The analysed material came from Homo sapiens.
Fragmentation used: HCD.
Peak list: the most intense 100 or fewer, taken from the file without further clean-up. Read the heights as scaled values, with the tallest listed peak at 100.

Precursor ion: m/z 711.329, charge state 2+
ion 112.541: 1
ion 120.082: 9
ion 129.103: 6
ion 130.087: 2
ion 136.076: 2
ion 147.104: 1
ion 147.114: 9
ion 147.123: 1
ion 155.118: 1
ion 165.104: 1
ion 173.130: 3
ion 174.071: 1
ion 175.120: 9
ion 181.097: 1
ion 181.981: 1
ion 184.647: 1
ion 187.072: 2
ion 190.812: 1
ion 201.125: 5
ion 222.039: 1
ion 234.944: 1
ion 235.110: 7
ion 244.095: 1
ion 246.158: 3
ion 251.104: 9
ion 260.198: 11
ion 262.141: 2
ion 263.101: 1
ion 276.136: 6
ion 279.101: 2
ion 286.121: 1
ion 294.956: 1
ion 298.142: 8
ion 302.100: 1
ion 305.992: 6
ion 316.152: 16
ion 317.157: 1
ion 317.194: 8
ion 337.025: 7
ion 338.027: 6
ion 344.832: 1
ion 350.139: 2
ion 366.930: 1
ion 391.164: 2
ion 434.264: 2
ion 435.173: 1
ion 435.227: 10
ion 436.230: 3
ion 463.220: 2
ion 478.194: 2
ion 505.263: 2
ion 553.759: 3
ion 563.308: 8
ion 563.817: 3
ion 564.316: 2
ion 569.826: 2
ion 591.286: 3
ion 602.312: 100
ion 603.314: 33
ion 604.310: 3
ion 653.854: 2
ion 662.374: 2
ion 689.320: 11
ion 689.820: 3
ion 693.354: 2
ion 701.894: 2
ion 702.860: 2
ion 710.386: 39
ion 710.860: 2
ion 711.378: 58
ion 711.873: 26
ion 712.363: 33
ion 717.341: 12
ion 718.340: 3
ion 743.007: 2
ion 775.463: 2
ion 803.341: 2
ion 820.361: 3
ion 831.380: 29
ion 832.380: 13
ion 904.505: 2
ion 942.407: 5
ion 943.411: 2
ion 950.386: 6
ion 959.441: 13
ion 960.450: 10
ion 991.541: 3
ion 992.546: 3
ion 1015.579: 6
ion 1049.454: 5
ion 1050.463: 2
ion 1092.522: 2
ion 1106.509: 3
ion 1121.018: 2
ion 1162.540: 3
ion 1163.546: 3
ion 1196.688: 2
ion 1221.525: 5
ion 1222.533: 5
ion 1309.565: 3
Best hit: LSDFQNDPGMAAR
Chance of being right: 0.99
Mods: none
Molecular formula: C59H92N18O21S
Monoisotopic mass: 1420.6405 Da
Backbone bonds with an ion: 10 of 12
Source protein: Probable G-protein coupled receptor 156 (GPR156, Q8NFN8)
Taxon: Homo sapiens
Order not fixed by the main ion series: L1-S2, G9-M10
Peak identities: 602.312 y6, 603.314 y6 13C, 831.380 y8, 316.152 b3, 959.441 y9, 832.380 y8 13C, 717.341 y7, 435.227 a4, 960.450 y9 13C, 120.082 imm F, 175.120 y1, 317.194 y3, 298.142 b3-H2O, 276.136 int. FQ, 1222.533 y11 13C, 942.407 y9-NH3, 1221.525 y11, 201.125 b2, 246.158 y2, 436.230 a4 13C, 591.286 b5, 173.130 a2, 1106.509 y10, 820.361 b7, 718.340 y7 13C, 553.759 y10++, 505.263 y5, 943.411 y9-NH3 13C, 463.220 b4, 350.139 int. SDF, 391.164 int. DFQ, 478.194 int. SDFQ, 803.341 b7-NH3, 317.157 b3 13C